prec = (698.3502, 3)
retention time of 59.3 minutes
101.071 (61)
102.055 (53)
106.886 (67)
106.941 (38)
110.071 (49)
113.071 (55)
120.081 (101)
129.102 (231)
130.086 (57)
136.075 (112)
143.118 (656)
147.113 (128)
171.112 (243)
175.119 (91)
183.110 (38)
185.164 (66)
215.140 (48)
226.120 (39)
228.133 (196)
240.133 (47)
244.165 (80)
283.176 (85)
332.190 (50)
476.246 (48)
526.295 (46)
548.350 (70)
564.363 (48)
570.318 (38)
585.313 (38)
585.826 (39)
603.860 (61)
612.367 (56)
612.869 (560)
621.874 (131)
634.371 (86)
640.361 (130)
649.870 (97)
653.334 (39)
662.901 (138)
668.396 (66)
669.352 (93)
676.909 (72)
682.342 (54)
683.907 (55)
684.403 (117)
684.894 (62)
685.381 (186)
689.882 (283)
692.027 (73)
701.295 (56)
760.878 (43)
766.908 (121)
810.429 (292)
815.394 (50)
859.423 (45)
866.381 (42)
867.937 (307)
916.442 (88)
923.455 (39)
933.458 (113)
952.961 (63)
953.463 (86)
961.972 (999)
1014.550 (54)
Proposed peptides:
- AVGMDSYAQRPVQTLSGGQK (prob. 99%)
Calculated monoisotopic mass: 2092.0371 Da; Precursor mass error: -4.0 ppm; Intensity explained: 55%; Backbone bonds with an ion: 12 of 19
Peak identities:
961.972: y(18)(2+)
143.118: a(2)
867.937: y(16)(2+)
810.429: y(15)(2+)
171.112: b(2)
129.102: y(1)-H2O
228.133: b(3)
685.381: y(13)(2+)
147.113: y(1)
766.908: y(14)(2+)
933.458: y(17)(2+)
136.075: imm Y
649.870: y(12)(2+)
953.463: y(18)-NH3(2+)
952.961: y(18)-H2O(2+)
101.071: imm Q
130.086: y(1)-NH3
1014.550: y(10)
332.190: y(3)
476.246: y(5)
215.140: TL internal
859.423: y(16)-NH3(2+)
585.826: y(11)(2+)

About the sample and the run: Sample organism: Marchantia polymorpha. Conditions of this sample: run type: fraction series; material: thallus with rhizoids; pooled conditions: Tak-1, Tak-2, Mpfer-1, Mpmri-1; extract: strong cation exchange fractionation; fraction: SCX fraction 8. The proteins had been digested by trypsin. Fragmentation: HCD; instrument: Q Exactive Plus.